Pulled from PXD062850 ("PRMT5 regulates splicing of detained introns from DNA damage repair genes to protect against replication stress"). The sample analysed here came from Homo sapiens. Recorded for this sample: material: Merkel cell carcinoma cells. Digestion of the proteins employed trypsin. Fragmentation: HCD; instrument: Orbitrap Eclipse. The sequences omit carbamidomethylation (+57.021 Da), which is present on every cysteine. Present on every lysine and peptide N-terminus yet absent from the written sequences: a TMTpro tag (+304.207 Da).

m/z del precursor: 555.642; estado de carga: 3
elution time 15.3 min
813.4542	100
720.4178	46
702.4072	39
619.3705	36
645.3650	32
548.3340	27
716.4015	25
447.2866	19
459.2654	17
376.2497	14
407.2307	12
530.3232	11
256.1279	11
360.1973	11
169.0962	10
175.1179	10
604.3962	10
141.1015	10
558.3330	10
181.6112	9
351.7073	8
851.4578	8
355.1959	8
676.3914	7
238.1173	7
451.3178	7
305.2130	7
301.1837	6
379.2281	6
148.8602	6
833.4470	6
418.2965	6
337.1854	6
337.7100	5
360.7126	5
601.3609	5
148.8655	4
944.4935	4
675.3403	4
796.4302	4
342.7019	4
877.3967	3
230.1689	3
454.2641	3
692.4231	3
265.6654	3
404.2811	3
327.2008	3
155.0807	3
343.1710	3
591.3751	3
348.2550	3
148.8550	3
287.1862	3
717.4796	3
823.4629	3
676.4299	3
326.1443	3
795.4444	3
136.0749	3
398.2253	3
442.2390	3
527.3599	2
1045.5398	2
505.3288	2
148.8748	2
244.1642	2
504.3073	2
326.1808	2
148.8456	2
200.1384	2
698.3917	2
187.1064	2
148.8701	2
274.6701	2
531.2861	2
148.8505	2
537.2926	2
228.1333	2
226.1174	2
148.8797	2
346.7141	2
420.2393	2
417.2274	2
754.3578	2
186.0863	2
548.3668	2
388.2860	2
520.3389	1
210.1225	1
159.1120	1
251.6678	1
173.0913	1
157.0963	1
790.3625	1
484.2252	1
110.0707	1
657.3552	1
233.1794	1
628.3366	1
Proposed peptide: AATATMPASVVGQR selected as M+1 (90%)
Mods: only the fixed ones
Formula: C64[13C]7H123N19[15N]2O22S
Intensity explained: 75%
Measured neutral mass: 1663.904 Da (M+1 peak)
Stretches of unproven order: G12-Q13
Peak identities: 175.1179 is y1; 360.1973 is y3; 459.2654 is y4; 558.3330 is y5; 645.3650 is y6; 716.4015 is y7; 813.4542 is y8; 407.2307 is y8 2+; 944.4935 is y9; 1045.5398 is y10; 376.2497 is b1; 447.2866 is b2; 548.3340 is b3; 619.3705 is b4; 720.4178 is b5; 851.4578 is b6; 343.1710 is y3-NH3; 442.2390 is y4-NH3; 628.3366 is y6-NH3; 698.3917 is y7-H2O; 795.4444 is y8-H2O; 796.4302 is y8-NH3; 398.2253 is y8-H2O 2+; 530.3232 is b3-H2O; 601.3609 is b4-H2O; 702.4072 is b5-H2O; 833.4470 is b6-H2O; 348.2550 is a1; 520.3389 is a3; 591.3751 is a4; 692.4231 is a5; 823.4629 is a6; 141.1015 is internal PA-CO; 155.0807 is internal AT-H2O; 157.0963 is internal VG; 159.1120 is internal SV-CO; 169.0962 is internal PA; 173.0913 is internal AT; 186.0863 is internal GQ; 187.1064 is internal SV; 238.1173 is internal PAS-H2O; 256.1279 is internal PAS; 355.1959 is internal PASV; 454.2641 is internal PASVV; 305.2130 is whole tag